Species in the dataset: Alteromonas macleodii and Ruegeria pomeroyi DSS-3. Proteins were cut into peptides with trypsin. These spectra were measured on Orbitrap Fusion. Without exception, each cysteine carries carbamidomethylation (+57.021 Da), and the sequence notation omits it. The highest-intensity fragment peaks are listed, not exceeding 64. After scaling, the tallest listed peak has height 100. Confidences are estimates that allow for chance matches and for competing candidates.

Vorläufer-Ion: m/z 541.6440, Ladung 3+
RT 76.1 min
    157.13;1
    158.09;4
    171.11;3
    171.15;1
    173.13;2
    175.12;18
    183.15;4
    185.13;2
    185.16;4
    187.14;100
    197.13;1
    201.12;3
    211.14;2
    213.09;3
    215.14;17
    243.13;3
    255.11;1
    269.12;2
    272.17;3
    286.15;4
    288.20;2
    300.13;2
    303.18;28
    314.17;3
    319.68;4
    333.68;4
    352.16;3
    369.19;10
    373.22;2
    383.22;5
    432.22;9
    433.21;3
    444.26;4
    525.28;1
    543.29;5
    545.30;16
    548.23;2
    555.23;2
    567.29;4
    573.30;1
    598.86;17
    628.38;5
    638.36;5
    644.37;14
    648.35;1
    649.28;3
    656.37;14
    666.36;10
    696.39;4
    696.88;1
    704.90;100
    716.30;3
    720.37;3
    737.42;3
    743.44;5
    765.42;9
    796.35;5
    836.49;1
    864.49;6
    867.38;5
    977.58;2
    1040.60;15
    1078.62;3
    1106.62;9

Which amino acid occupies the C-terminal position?
Arginine, R.

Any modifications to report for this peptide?
No reportable modification.

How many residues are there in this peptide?
14 residues in total.

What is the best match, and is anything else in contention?
TLPDRPTVVVLEQR - 99%

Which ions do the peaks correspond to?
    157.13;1 [unassigned]
    158.09;4 [y_1-NH3]
    171.11;3 [unassigned]
    171.15;1 [unassigned]
    173.13;2 [int(TV-CO)]
    175.12;18 [y_1]
    183.15;4 [int(LP-CO)]
    185.13;2 [unassigned]
    185.16;4 [unassigned]
    187.14;100 [a_2]
    197.13;1 [b_2-H2O]
    201.12;3 [int(TV)]
    211.14;2 [int(LP)]
    213.09;3 [int(PD)]
    215.14;17 [b_2]
    243.13;3 [int(LE)]
    255.11;1 [unassigned]
    269.12;2 [unassigned]
    272.17;3 [unassigned]
    286.15;4 [y_2-NH3]
    288.20;2 [unassigned]
    300.13;2 [unassigned]
    303.18;28 [y_2]
    314.17;3 [y_5-NH3++]
    319.68;4 [unassigned]
    333.68;4 [unassigned]
    352.16;3 [unassigned]
    369.19;10 [int(PDR)]
    373.22;2 [unassigned]
    383.22;5 [unassigned]
    432.22;9 [y_3]
    433.21;3 [unassigned]
    444.26;4 [unassigned]
    525.28;1 [unassigned]
    543.29;5 [unassigned]
    545.30;16 [y_4]
    548.23;2 [unassigned]
    555.23;2 [unassigned]
    567.29;4 [int(PDRPT)]
    573.30;1 [unassigned]
    598.86;17 [y_10++]
    628.38;5 [unassigned]
    638.36;5 [unassigned]
    644.37;14 [y_5]
    648.35;1 [unassigned]
    649.28;3 [unassigned]
    656.37;14 [y_11++]
    666.36;10 [int(PDRPTV)]
    696.39;4 [y_12-NH3++]
    696.88;1 [unassigned]
    704.90;100 [y_12++]
    716.30;3 [unassigned]
    720.37;3 [unassigned]
    737.42;3 [unassigned]
    743.44;5 [y_6]
    765.42;9 [unassigned]
    796.35;5 [unassigned]
    836.49;1 [unassigned]
    864.49;6 [unassigned]
    867.38;5 [unassigned]
    977.58;2 [unassigned]
    1040.60;15 [y_9]
    1078.62;3 [b_10]
    1106.62;9 [unassigned]